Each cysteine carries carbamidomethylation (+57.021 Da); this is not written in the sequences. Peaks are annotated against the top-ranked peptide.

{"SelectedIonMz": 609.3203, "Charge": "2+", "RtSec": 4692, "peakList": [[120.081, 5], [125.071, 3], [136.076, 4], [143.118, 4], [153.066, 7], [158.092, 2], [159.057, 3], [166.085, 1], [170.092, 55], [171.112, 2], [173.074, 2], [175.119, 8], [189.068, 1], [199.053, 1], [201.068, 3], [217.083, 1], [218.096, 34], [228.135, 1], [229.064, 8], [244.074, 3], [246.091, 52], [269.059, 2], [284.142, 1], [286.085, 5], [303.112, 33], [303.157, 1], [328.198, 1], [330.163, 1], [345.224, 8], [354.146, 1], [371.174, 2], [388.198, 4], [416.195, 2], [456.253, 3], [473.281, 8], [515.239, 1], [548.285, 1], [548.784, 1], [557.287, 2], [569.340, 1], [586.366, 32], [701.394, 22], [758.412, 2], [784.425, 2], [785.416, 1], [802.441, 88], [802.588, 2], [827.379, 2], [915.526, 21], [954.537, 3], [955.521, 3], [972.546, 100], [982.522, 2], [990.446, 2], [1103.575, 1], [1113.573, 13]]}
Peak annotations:
972.55,y9
802.44,y7
246.09,b2
218.10,a2
303.11,b3
586.37,y5
701.39,y6
915.53,y8
345.22,y3
473.28,y4
175.12,y1
229.06,b2-NH3
286.09,b3-NH3
388.20,a4
143.12,internal GI-CO
456.25,y4-NH3
955.52,y9-NH3
954.54,y9-H2O
784.43,y7-H2O
416.20,b4
171.11,internal GI
158.09,y1-NH3
328.20,y3-NH3
217.08,internal TD
189.07,internal MG
330.16,internal ITD
569.34,y5-NH3
785.42,y7-NH3
Call: NMGITDLQGLR [firm]
Mods: none
Chemical formula: C50H88N16O17S
Calculated monoisotopic mass: 1216.6234 Da
Error: +2.2 ppm
Intensity explained: 78%
Bond coverage: 8 of 10
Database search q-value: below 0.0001
Peptide ends: one end was not made by the enzyme
Residues the ladder does not order: N1-M2, G9-L10

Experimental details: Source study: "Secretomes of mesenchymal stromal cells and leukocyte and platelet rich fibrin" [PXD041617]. The sample was sourced from Homo sapiens. The study compares the secreted proteome of human bone marrow mesenchymal stromal cells with that of leukocyte- and platelet-rich fibrin, an established growth-factor therapy, in the context of wound healing and regeneration. Conditioned media from three donors per group were analysed by label-free quantitative proteomics, with an additional pooled sample per group. The sample: material: L-PRF conditioned medium; extract: conditioned medium, 3 kDa ultrafiltration. Protease: trypsin. Mass spectrometer LTQ Orbitrap Elite, fragmentation HCD.